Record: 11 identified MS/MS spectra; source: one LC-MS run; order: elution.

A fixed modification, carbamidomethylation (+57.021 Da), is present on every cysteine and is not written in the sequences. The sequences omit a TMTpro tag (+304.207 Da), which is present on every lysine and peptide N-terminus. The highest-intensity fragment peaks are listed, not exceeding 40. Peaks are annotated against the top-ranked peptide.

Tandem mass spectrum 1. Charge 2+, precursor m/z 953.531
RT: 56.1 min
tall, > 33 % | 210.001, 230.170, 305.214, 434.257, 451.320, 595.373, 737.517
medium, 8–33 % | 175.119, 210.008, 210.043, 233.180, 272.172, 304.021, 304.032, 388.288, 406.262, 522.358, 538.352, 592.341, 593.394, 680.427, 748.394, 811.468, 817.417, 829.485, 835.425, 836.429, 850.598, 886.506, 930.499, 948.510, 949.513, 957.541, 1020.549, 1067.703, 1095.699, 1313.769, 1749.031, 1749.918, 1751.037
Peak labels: 451.320 y1 +K; 538.352 y2 +S; 595.373 y3 +G; 829.485 y5 +PH; 886.506 y6 +G; 957.541 y7 +A; 434.257 b1 +E; 748.394 b3 +WQ; 835.425 b4 +S; 948.510 b5 +L; 811.468 y5-H2O; 817.417 b4-H2O; 930.499 b5-H2O; 406.262 a1; 592.341 a2; 305.214 intact tag; 836.429 b4 isotope; 949.513 b5 isotope
ID: EWQSLAGPHGSK selected as M+1
Confidence: 99%
Other possibilities: -

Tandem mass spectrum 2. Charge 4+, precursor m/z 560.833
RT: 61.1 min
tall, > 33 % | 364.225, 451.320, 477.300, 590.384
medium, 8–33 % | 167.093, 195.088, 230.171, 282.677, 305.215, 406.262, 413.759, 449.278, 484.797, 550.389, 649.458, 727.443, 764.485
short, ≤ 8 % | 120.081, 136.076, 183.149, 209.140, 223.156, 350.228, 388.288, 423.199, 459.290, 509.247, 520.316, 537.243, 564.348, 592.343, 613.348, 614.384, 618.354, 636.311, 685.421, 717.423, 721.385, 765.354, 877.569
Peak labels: 451.320 y1 +K; 550.389 y2 +V; 649.458 y3 +V; 764.485 y4 +D; 877.569 y5 +I; 406.262 b1 +T; 477.300 b2 +A; 590.384 b3 +L; 727.443 b4 +H; 364.225 b4++; 413.759 b5++ +V; 449.278 b6++ +A; 484.797 b7++ +A; 520.316 b8++ +A; 613.348 b10++ +EG; 459.290 b2-H2O; 167.093 internal GH-CO; 195.088 internal GH; 423.199 internal GHID; 305.215 intact tag
ID: TALHVAAAEGHIDVVK selected as M+1
Confidence: 99%
Other possibilities: -

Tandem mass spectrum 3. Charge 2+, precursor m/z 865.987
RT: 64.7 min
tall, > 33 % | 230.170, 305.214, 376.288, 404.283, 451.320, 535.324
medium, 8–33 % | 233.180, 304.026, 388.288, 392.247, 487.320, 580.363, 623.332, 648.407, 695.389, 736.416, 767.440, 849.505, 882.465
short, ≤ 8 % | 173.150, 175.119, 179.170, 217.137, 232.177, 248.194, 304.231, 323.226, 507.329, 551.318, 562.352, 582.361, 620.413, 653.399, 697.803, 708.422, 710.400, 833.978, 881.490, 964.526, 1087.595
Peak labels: 451.320 y1 +K; 582.361 y2 +M; 653.399 y3 +A; 767.440 y4 +N; 882.465 y5 +N[+0.9840]; 392.247 b1 +S; 623.332 b4 +SGS; 736.416 b5 +L; 849.505 b6 +L; 964.526 b7 +N[+0.9840]; 708.422 a5; 305.214 intact tag
ID: SSGSLLN[+0.9840]NAMK
Confidence: 98%
Other possibilities: -

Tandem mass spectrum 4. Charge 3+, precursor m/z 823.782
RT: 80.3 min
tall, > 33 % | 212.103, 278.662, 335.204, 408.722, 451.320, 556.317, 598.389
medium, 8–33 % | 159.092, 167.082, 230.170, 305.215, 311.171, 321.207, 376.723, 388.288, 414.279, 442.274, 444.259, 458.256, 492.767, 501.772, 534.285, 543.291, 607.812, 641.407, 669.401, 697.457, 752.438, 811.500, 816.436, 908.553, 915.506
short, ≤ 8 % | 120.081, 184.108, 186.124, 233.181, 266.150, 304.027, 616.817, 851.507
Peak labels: 451.320 y1 +K; 598.389 y2 +F; 697.457 y3 +V; 811.500 y4 +N; 908.553 y5 +P; 442.274 b1 +H; 556.317 b2 +N; 278.662 b2++; 669.401 b3 +I; 335.204 b3++; 816.436 b4 +M[+15.9949]; 408.722 b4++; 915.506 b5 +V; 458.256 b5++; 501.772 b6++ +S; 616.817 b8++ +TE; 752.438 b4-CH4SO; 851.507 b5-CH4SO; 492.767 b6-H2O++; 543.291 b7-H2O++; 607.812 b8-H2O++; 414.279 a1; 641.407 a3; 184.108 internal PN-CO; 212.103 internal PN; 311.171 internal PNV; 120.081 immonium F; 159.092 immonium W; 305.215 intact tag
ID: HNIM[+15.9949]VSTEWAAPNVFK selected as M+1
Confidence: 99%
Other possibilities: -

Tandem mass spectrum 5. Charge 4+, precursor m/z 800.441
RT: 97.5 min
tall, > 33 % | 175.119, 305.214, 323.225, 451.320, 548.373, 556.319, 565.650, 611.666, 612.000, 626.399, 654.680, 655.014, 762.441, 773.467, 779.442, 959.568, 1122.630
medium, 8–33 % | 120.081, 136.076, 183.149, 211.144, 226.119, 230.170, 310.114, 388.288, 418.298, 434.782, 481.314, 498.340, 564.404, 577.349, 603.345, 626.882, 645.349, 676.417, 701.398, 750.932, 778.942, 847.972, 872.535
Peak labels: 175.119 y1 +R; 498.340 y4 +PIL; 626.399 y6 +GA; 773.467 y7 +F; 872.535 y8 +V; 959.568 y9 +S; 1122.630 y10 +Y; 434.782 b2++ +MK; 577.349 b5++ +PST; 626.882 b6++ +V; 676.417 b7++ +V; 762.441 b9++ +GD; 611.666 b12+++ +HGD; 654.680 b13+++ +E; 481.314 y4-NH3; 226.119 internal GAP; 310.114 internal GDH; 120.081 immonium F; 136.076 immonium Y; 305.214 intact tag; 612.000 b12+++ isotope; 655.014 b13+++ isotope
ID: MKPSTVVGDHGDEIYSVFGAPILR selected as M+2
Confidence: 99%
Other possibilities: -

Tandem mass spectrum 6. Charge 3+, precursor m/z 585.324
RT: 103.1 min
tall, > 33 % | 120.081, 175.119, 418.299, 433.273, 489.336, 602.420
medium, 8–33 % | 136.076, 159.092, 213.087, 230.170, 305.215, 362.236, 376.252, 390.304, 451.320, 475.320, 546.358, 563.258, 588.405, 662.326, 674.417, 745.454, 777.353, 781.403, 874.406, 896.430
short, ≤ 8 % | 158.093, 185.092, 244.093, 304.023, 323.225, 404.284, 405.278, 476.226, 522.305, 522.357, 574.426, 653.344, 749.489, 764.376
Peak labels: 175.119 y1 +R; 522.305 y4 +SLF; 653.344 y5 +M; 781.403 y6 +Q; 896.430 y7 +D; 362.236 b1 +G; 433.273 b2 +A; 546.358 b3 +L; 674.417 b4 +Q; 745.454 b5 +A; 158.093 y1-NH3; 764.376 y6-NH3; 405.278 a2; 244.093 internal DQ; 120.081 immonium F; 305.215 intact tag
ID: GALQAIDQMSLFR
Confidence: 99%
Other possibilities: -

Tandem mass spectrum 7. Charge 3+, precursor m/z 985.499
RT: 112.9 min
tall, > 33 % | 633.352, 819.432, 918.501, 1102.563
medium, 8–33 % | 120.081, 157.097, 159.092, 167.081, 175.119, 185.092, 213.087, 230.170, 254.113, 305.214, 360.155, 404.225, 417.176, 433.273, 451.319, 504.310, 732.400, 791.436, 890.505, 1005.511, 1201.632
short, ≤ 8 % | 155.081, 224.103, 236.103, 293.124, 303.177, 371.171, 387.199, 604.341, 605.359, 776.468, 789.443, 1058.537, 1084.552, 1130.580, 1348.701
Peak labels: 175.119 y1 +R; 303.177 y3 +GA; 404.225 y4 +T; 604.341 y6 +TV; 732.400 y8 +GA; 1005.511 y10 +SW; 1102.563 y11 +P; 1201.632 y12 +V; 1348.701 y13 +F; 433.273 b1 +Q; 504.310 b2 +A; 633.352 b3 +E; 819.432 b4 +W; 918.501 b5 +V; 1130.580 b7 +PD; 387.199 y4-NH3; 1084.552 y11-H2O; 605.359 a3; 791.436 a4; 890.505 a5; 155.081 internal GP; 157.097 internal PS-CO; 167.081 internal PS-H2O; 185.092 internal PS; 213.087 internal PD; 360.155 internal PDF; 371.171 internal PSW; 417.176 internal PDFG; 120.081 immonium F; 159.092 immonium W; 305.214 intact tag
ID: QAEWVPDFGPSSFVPSWGATVTGAR selected as M+1
Confidence: 99%
Other possibilities: -

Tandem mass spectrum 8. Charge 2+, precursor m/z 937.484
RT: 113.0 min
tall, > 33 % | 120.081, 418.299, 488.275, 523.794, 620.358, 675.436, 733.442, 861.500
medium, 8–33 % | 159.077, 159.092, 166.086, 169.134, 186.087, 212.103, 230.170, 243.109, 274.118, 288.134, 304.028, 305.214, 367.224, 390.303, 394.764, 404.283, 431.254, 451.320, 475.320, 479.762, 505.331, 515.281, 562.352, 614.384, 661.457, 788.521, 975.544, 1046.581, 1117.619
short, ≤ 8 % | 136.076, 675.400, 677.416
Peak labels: 166.086 y1 +F; 418.299 b1 +L; 505.331 b2 +S; 620.358 b3 +D; 733.442 b4 +L; 861.500 b5 +Q; 975.544 b6 +N; 1046.581 b7 +A; 1117.619 b8 +A; 390.303 a1; 159.077 internal AS; 186.087 internal NA; 243.109 internal QN; 120.081 immonium F; 305.214 intact tag
ID: LSDLQNAAAGSFASAF
Confidence: 99%
Other possibilities: -

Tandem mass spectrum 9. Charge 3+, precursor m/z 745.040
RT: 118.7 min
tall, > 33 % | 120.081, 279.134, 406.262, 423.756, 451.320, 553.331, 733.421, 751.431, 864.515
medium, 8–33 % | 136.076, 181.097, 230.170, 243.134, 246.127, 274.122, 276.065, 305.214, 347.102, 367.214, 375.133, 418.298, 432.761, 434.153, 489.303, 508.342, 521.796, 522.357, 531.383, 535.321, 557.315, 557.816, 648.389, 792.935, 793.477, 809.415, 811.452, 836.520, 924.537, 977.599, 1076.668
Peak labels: 279.134 y2 +PY; 406.262 b1 +T; 553.331 b2 +F; 751.431 b4 +PT; 864.515 b5 +L; 977.599 b6 +L; 1076.668 b7 +V; 535.321 b2-H2O; 733.421 b4-H2O; 836.520 a5; 246.127 internal CL-CO; 274.122 internal CL; 276.065 internal CD; 347.102 internal ACD; 375.133 internal CDV; 434.153 internal CLC; 120.081 immonium F; 136.076 immonium Y; 305.214 intact tag
ID: TFPTLLVACDVCLCPY
Confidence: 90%
Other possibilities: -

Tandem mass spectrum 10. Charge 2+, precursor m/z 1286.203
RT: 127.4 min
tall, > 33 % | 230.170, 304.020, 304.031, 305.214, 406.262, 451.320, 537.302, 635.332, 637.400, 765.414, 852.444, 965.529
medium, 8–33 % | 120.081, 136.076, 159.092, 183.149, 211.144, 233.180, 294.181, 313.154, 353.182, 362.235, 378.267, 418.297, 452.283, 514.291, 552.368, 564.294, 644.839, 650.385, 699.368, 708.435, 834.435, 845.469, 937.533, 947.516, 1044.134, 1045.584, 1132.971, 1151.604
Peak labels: 451.320 y1 +K; 637.400 y2 +W; 708.435 y3 +A; 406.262 b1 +T; 537.302 b2 +M; 650.385 b3 +L; 765.414 b4 +D; 852.444 b5 +S; 965.529 b6 +L; 1151.604 b7 +W; 834.435 b5-H2O; 947.516 b6-H2O; 378.267 a1; 937.533 a6; 159.092 immonium W; 305.214 intact tag
ID: TMLDSLWAAAQELQAWK selected as M+1
Confidence: 99%
Other possibilities: -

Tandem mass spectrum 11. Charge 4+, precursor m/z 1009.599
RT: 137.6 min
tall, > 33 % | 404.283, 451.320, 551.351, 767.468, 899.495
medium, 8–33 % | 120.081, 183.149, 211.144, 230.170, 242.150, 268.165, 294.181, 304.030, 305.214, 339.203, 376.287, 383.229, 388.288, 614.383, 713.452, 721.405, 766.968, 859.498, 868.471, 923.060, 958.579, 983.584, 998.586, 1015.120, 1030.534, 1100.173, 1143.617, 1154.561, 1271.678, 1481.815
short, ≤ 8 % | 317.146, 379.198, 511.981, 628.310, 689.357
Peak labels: 689.357 y6; 899.495 y8 +PI; 1030.534 y9 +M; 1143.617 y10 +I; 1271.678 y12 +GA; 1481.815 y14 +PL; 404.283 b1 +V; 551.351 b2 +F; 859.498 b5 +PPN; 767.468 b8++ +LEK; 923.060 b11++ +PTL; 958.579 b12++ +A; 1015.120 b13++ +I; 1100.173 b15++ +IG; 376.287 a1; 183.149 internal PL-CO; 211.144 internal PL; 242.150 internal IQ; 268.165 internal PLG; 339.203 internal IQP; 383.229 internal PTLA; 983.584 internal PPNLEK; 120.081 immonium F; 305.214 intact tag
ID: VFPPNLEKPTLAIIGLIQPLGAIMPISELQGR selected as M+1
Confidence: 90%
Other possibilities: -

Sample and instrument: Organism of origin: Rattus norvegicus. Sample details: strain: Wistar (RjHan:WI), male; material: liver; fraction: 1. Digestion of the proteins employed trypsin. MS2 spectra: HCD, acquired on Q Exactive HF.